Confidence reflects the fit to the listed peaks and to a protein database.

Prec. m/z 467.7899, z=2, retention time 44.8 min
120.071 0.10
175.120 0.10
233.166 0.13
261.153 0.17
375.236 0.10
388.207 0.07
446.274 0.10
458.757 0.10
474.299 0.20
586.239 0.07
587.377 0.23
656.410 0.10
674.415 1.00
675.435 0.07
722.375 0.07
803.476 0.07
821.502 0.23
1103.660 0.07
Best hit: IFSIVTVR [0.99]
PTMs: none | Calculated monoisotopic mass: 933.5648 Da | Mass error: +0.5 ppm | Share of listed intensity explained: 73% | Bonds covered: 6 of 7 | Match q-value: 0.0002 | Neutral mass: 933.565 Da | Order not shown by the fragments: T6-V7
Peak identities: y1 at 175.120; y3 at 375.236; y4 at 474.299; y5 at 587.377; y6 at 674.415; y7 at 821.502; y6-H2O at 656.410; y7-H2O at 803.476; a2 at 233.166

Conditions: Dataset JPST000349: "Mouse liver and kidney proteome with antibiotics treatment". Source species: Mus musculus. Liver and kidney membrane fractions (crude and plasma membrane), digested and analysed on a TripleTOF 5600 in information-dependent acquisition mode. Conditions of this sample: material: kidney. The peptides come from proteins digested with trypsin. Instrument of acquisition: TripleTOF 5600.